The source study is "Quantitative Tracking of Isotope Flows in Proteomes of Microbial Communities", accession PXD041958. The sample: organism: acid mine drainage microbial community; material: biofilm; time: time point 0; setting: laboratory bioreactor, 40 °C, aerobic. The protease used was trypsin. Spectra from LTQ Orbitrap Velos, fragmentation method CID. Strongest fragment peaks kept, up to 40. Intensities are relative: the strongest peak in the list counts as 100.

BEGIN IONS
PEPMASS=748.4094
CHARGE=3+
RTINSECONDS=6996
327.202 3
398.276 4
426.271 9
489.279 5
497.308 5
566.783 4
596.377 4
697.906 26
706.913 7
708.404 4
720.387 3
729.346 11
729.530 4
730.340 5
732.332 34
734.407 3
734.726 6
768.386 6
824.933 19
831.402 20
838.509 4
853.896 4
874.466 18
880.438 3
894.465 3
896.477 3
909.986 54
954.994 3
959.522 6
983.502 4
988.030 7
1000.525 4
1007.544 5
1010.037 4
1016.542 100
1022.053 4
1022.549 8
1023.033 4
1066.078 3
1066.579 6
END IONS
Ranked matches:
1. LLEAAQLVVFAGSLVPEEAMR	tentative
Peak annotations: 732.332 y6, 831.402 y7, 838.509 b8, 1000.525 y19-NH3^2